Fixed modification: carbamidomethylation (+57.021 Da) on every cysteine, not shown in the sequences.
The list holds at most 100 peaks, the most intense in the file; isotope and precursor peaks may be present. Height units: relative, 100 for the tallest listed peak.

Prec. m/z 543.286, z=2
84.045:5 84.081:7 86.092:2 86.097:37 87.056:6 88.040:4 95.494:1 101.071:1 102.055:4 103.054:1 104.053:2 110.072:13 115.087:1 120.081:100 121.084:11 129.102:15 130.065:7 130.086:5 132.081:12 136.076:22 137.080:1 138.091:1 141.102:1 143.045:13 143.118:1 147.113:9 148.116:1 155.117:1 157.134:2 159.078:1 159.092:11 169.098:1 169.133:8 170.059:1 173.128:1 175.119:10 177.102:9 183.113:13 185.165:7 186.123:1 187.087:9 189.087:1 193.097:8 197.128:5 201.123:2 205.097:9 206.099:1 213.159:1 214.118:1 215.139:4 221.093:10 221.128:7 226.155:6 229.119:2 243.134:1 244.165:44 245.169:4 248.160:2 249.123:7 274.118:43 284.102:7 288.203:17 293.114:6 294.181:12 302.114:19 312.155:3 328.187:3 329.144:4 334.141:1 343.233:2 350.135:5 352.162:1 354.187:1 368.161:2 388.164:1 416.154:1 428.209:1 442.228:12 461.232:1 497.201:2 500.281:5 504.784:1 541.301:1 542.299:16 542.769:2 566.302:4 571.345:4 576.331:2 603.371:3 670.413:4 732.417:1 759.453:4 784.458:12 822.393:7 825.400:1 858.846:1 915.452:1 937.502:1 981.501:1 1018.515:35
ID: DWNVDLVPK
Certainty: firm
Could also be: none in contention
Mods: none; Chemical formula: C50H76N12O15; Explained intensity: 36%; Source protein: Rab GDP dissociation inhibitor (NEMVEDRAFT_v1g163393, A7RW44); Location: 74-82; Order not fixed by the main ion series: D1-W2, D5-L6
Fragment annotation:
  147.113 y1
  244.165 y2
  343.233 y3
  571.345 y5
  670.413 y6
  784.458 y7
  302.114 b2
  416.154 b3
  129.102 y1-H2O
  130.086 y1-NH3
  226.155 y2-H2O
  284.102 b2-H2O
  88.040 a1
  274.118 a2
  388.164 a3
  328.187 internal-VDL
  329.144 internal-NVD
  442.228 internal-NVDL
  84.081 imm(K-NH3)
  86.097 imm(L/I)
  87.056 imm(N)
  159.092 imm(W)
  148.116 y1 M+1
  245.169 y2 M+1

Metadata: This one is from Nematostella vectensis. Proteins were digested with trypsin. Instrument used: Q Exactive. The peak lists were processed by MaxQuant, which moves fragments of known charge to their 1+ m/z.